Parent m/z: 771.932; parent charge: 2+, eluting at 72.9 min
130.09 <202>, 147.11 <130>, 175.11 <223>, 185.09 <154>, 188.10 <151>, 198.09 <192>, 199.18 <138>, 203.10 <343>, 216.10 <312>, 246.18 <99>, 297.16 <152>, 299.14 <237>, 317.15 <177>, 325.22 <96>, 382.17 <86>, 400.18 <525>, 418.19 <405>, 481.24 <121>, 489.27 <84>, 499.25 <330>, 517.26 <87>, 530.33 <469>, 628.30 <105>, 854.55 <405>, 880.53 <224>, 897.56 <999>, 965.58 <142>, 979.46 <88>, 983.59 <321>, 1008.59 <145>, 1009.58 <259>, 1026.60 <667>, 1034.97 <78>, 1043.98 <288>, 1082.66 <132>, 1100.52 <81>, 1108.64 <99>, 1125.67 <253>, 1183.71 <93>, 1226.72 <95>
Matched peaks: 130.09: y1-NH3 | 147.11: y1 | 175.11: a2 | 185.09: b2-H2O | 188.10: internal-TN-CO | 198.09: internal-TN-H2O | 203.10: b2 | 216.10: internal-TN | 246.18: y2 | 299.14: b3-H2O | 317.15: b3 | 400.18: b4-H2O | 418.19: b4 | 489.27: a5 | 499.25: b5-H2O | 517.26: b5 | 530.33: y5 | 628.30: b6-H2O | 880.53: y8-NH3 | 897.56: y8 | 1008.59: y9-H2O | 1009.58: y9-NH3 | 1026.60: y9 | 1108.64: y10-NH3 | 1125.67: y10 | 1226.72: y11
Candidate: TTNTVEPLR[+0.9840]GNLVK
How sure: more likely than not, 75%
Alternatives: TTNTVEPLRGN[+0.9840]LVK - less likely, 25%
Positional isomers that this scan does not fully resolve.
Source protein: Lymphocyte antigen 6D (LY6D, Q14210)
Taxon: Homo sapiens
Observed mass: 1541.849 Da

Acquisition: Origin (species): Homo sapiens. Experimental condition: material: saliva; clinical group: healthy. Digested with trypsin. The fragments were produced by HCD.